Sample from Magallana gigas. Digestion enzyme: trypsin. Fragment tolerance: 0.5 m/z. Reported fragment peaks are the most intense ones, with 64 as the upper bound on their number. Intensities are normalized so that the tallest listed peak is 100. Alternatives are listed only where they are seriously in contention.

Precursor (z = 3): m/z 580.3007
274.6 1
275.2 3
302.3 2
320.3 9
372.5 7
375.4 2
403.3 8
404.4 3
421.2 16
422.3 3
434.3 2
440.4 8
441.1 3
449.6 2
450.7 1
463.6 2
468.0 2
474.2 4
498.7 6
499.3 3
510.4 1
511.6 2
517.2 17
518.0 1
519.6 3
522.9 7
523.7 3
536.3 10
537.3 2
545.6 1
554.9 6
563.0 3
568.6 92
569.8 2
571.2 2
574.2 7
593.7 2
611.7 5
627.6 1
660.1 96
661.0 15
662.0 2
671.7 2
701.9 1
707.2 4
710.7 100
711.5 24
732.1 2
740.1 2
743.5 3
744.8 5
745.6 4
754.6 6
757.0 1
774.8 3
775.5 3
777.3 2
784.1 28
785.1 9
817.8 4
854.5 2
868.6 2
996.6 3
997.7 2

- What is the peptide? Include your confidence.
  DGFTPLAVALQQGHER
Probability correct: 99%

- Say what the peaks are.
  754.6: y6
519.6: y9++
554.9: y10++
611.7: y11++
660.1: y12++
710.7: y13++
784.1: y14++
320.3: b3
421.2: b4
517.2: y14-H2O+++
536.3: y15-H2O+++
403.3: b4-H2O
404.4: b4-H2O iso1
422.3: b4 iso1

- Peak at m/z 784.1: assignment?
  What appears at m/z 784.1 is y14++, namely the last 14 residues (FTPLAVALQQGHER), charge 2+.

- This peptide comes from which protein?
  Ankyrin-2 (CGI_10019530, K1Q086), residues 170 to 185.

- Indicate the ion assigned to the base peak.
  m/z 710.7 = y13++; the last 13 residues (TPLAVALQQGHER), charge 2+.

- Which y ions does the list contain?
  y6, y9, y10, y11, y12, y13 and y14.